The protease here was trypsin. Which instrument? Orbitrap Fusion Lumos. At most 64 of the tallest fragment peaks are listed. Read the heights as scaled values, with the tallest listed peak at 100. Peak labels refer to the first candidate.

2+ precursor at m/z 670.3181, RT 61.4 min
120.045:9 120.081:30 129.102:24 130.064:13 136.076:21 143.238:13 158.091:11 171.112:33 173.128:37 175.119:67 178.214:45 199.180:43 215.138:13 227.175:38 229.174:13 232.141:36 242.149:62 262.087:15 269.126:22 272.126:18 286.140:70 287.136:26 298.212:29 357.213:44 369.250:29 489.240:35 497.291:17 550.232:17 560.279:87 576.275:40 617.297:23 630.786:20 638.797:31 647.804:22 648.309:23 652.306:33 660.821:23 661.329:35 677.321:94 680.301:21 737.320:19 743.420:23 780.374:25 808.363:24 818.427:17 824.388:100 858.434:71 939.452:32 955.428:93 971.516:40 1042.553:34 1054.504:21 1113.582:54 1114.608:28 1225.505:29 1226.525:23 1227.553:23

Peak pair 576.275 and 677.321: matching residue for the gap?
Peak-to-peak difference 101.046; matches threonine (T), residue mass 101.048.

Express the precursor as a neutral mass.
The calculation (m/z − 1.00728) × 2 returns 1338.622 Da.

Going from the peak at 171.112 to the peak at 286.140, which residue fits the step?
For a gap of 115.028, the match is aspartate (D), with residue mass 115.027.

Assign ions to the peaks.
120.08 imm(F), 158.09 y1-NH3, 171.11 b2, 175.12 y1, 232.14 y2, 272.13 GDV internal, 286.14 b3, 576.28 y6, 677.32 y7, 824.39 y8, 955.43 y9, 1054.50 y10

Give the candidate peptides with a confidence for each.
IGDVMFTGTADGR
Confidence: 99%

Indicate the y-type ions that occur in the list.
y1, y2, y6, y7, y8, y9 and y10.

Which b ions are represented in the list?
b2 and b3.

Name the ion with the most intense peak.
The ion y8 gives the peak at m/z 824.388; it corresponds to the last 8 residues (FTGTADGR), charge 1+.

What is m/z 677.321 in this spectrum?
m/z: 677.321 | Ion: y7 | Description: the last 7 residues (TGTADGR), charge 1+